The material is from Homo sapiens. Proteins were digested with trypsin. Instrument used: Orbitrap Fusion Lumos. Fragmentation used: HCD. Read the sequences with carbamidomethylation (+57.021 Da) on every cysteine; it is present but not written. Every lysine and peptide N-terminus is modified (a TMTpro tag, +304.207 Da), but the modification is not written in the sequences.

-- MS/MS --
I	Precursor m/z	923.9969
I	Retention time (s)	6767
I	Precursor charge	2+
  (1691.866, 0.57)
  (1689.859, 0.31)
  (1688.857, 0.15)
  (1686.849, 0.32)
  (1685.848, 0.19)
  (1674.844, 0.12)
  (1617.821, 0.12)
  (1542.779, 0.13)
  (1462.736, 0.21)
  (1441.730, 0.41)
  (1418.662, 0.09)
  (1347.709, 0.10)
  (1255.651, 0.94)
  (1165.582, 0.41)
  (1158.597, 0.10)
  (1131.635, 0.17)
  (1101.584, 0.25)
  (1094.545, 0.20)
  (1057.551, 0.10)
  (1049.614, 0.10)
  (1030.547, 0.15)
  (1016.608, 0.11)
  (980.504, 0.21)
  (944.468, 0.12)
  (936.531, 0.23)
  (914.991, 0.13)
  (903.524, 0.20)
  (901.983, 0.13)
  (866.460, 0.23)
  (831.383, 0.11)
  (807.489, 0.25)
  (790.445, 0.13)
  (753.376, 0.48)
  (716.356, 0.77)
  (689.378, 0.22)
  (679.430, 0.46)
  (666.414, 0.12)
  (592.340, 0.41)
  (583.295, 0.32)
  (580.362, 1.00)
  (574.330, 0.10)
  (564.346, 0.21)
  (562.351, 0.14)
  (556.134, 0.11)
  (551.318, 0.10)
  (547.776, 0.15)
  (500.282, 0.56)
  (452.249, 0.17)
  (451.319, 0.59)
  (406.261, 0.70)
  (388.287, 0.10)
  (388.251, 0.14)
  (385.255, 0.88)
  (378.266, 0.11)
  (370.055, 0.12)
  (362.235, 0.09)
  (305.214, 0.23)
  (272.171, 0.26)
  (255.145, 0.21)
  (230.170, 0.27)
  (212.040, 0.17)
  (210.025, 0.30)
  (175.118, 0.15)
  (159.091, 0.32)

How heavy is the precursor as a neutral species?
The neutral mass is 1845.979 Da, from (m/z − 1.00728) × 2.

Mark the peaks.
1255.65: y11; 385.26: y3; 716.36: y6; 406.26: b1; 500.28: y4; 592.34: b2; 1441.73: y12; 159.09: imm. W; 272.17: y2; 305.21: intact tag; 1462.74: b10; 255.15: y2-17; 564.35: a2; 903.52: b5; 1131.64: b7; 175.12: y1; 790.45: b4; 914.99: parent-18(2+); 944.47: y8; 1016.61: b6; 831.38: y7; 378.27: a1; 1057.55: y9; 1347.71: b9; 1158.60: y10; 574.33: b2-18

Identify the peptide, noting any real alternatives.
TWPTIIDTDDLPR
How sure: almost certain

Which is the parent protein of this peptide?
Disco-interacting protein 2 homolog B (DIP2B, Q9P265), residues 1126 to 1138.

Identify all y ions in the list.
y1, y2, y3, y4, y6, y7, y8, y9, y10, y11 and y12.

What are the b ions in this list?
b1, b2, b4, b5, b6, b7, b9 and b10.

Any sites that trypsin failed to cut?
Count: 0.